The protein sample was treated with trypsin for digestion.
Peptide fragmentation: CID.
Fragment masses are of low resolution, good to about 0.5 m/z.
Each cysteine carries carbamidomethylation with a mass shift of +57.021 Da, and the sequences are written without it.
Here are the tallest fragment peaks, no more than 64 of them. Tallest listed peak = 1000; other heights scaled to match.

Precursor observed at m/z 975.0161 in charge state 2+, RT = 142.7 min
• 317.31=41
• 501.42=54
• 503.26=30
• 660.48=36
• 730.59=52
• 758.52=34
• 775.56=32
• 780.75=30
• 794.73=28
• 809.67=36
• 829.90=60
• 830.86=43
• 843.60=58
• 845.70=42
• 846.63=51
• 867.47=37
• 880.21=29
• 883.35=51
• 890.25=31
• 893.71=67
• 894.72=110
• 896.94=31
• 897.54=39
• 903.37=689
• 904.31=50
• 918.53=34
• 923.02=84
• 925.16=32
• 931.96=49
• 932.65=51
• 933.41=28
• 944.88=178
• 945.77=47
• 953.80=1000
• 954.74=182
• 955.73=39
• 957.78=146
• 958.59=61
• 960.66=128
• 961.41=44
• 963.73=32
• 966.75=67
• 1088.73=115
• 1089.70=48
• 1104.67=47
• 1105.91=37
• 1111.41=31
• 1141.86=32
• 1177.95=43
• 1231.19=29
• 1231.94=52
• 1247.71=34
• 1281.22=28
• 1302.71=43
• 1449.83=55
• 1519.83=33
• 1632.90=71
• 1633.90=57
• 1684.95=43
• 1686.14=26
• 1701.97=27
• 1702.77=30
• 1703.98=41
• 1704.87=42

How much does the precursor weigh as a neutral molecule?
By the relation M = (m/z − 1.00728) × 2, M is 1948.018 Da.

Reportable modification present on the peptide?
Yes. Modification list: carbamylation on the N-terminus.

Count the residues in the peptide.
The peptide has 18 residues.

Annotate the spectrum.
317.31: y3
501.42: y5
758.52: y8
1088.73: y11
1302.71: y13
903.37: y17^2
1104.67: b9
1519.83: b14
1632.90: b15
1703.98: b16
730.59: b6-H2O
843.60: b7-H2O
957.78: b8-H2O or y10-NH3
1089.70: y11 isotope
1633.90: b15 isotope
1704.87: b16 isotope

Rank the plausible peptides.
[+43.0058]-TPLYETLNESSAVALAVK [probable, 90%]

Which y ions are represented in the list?
y3, y5, y8, y11, y13 and y17.

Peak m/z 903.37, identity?
At m/z 903.37: y17^2, corresponding to the last 17 residues (PLYETLNESSAVALAVK), charge 2+.